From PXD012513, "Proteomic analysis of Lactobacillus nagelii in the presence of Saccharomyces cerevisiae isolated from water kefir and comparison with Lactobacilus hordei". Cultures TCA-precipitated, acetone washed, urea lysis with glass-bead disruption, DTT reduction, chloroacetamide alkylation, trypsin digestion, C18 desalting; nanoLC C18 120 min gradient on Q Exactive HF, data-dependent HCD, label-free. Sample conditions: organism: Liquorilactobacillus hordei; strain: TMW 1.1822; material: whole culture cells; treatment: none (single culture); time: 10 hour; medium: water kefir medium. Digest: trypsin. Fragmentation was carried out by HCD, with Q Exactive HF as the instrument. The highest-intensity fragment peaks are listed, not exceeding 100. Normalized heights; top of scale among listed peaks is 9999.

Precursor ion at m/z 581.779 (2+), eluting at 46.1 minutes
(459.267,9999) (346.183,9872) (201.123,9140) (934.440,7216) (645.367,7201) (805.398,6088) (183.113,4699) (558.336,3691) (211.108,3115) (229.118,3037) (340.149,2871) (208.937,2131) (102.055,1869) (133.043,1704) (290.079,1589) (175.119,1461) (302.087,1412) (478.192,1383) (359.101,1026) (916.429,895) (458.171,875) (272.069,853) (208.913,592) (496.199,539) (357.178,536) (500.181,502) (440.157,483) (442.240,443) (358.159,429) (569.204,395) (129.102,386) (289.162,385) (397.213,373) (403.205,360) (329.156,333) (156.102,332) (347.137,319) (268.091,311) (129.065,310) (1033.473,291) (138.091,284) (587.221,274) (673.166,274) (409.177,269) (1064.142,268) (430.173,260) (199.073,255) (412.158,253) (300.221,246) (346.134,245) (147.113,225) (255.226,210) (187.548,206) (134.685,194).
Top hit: EVEC(cam)SVLGNR
Confidence in the match: almost certain
Modifications: carbamidomethylation on C4 | Calculated monoisotopic mass: 1161.5448 Da | Share of listed intensity explained: 79% | Bond coverage: 8 of 9 | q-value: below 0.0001 | Neutral mass: 1161.543 Da | Order taken from the database: E1-V2
Assigned peaks:
a1: 102.06
imm(C(cam)): 133.04
y1: 175.12
a2: 201.12
b2-18: 211.11
b2: 229.12
int EC(cam)-18: 272.07
y2: 289.16
int EC(cam): 290.08
y3-17: 329.16
b3-18: 340.15
y3: 346.18
int C(cam)SV: 347.14
b3: 358.16
y7(2+): 403.21
y4-17: 442.24
y4: 459.27
b4-18: 500.18
y5: 558.34
y6: 645.37
y7: 805.40
y8-18: 916.43
y8: 934.44